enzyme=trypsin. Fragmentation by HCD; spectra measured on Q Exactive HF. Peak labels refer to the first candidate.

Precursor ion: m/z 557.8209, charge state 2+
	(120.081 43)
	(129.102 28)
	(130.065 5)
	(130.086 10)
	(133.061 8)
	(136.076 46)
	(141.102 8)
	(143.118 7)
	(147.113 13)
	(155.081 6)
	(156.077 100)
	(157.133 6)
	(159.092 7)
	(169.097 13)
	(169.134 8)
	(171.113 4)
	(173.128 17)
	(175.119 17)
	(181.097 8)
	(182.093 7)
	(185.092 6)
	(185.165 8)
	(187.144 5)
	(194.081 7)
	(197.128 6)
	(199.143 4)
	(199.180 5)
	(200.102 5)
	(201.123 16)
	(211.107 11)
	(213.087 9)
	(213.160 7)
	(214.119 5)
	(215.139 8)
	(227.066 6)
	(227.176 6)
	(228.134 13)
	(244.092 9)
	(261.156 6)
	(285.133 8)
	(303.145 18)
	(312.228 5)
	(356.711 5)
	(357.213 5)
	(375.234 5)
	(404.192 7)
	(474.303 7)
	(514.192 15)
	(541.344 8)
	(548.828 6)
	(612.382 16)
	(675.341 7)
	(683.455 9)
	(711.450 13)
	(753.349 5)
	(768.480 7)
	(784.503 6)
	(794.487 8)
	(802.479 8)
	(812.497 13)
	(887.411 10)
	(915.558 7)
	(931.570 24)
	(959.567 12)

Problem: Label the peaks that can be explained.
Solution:
156.077: y1
303.145: y2
404.192: y3
541.344: b5
612.382: b6
711.450: b7
812.497: b8
959.567: b9
285.133: y2-H2O
794.487: b8-H2O
683.455: a7
784.503: a8
931.570: a9
357.213: int ATLA
120.081: Imm-F

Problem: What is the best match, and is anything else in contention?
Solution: RVATLAVTFH (confident, 99%)

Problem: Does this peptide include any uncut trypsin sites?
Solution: 1 in total, after R1.

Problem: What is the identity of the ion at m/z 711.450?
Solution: m/z 711.450 is assigned as b7, that is, the first 7 residues (RVATLAV), charge 1+.

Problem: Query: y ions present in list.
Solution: y1, y2 and y3.